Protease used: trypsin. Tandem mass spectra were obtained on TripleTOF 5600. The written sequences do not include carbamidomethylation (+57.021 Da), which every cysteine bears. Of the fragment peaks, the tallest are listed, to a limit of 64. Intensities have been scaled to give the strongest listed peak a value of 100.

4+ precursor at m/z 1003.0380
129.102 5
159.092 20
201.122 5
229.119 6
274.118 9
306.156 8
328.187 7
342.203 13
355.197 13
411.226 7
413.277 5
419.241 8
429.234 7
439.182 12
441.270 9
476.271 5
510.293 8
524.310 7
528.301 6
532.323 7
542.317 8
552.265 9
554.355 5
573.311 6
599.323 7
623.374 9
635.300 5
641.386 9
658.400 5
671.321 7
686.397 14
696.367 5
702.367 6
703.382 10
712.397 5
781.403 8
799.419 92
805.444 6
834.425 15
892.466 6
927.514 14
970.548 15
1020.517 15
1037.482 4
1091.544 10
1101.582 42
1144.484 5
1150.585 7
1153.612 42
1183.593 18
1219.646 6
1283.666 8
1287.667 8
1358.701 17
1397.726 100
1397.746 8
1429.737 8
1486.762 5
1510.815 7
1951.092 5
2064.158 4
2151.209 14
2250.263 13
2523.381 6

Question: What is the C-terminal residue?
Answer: Lysine, i.e. K.

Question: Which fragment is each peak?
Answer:
* 476.27 = y(4)
* 702.37 = y(6) +PE
* 799.42 = y(7) +P
* 927.51 = y(8) +K
* 1153.61 = y(10) +PE
* 1397.73 = y(12) +PF
* 1510.82 = y(13) +L
* 805.44 = y(14)²⁺ +V
* 1951.09 = y(17) +LDL
* 2064.16 = y(18) +I
* 2151.21 = y(19) +S
* 2250.26 = y(20) +V
* 2523.38 = y(22) +SW
* 573.31 = b(6)
* 686.40 = b(7) +I
* 970.55 = b(10) +LGN
* 1101.58 = b(11) +M
* 1287.67 = b(12) +W
* 1358.70 = b(13) +A
* 1486.76 = b(14) +Q
* 129.10 = y(1)-H2O
* 781.40 = y(7)-H2O
* 658.40 = a(7)
* 201.12 = internal-SI
* 229.12 = internal-LD
* 274.12 = internal-SW
* 306.16 = internal-PAH
* 328.19 = internal-DLV
* 342.20 = internal-ILD
* 355.20 = internal-PEK
* 413.28 = internal-VSIL
* 419.24 = internal-IPAH
* 429.23 = internal-SILD
* 439.18 = internal-PPED
* 441.27 = internal-LDLV
* 532.32 = internal-PAHIL
* 552.27 = internal-PPEDI
* 696.37 = internal-PFPEKP
* 159.09 = imm W

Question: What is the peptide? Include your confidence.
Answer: GPIPAHILGNMWAQSWVSILDLVLPFPEKPPEDITK
Posterior probability: 99%

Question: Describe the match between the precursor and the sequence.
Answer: That is an error of +0.1 ppm, since the calculated m/z is 1003.0379.

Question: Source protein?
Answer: Angiotensin-converting enzyme (LOC100515049, A0A5G2RC85), residues 271 to 306 (shared; other genes: 6).

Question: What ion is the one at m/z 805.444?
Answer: The signal at m/z 805.444 corresponds to y(14)²⁺, namely the last 14 residues (VLPFPEKPPEDITK), charge 2+.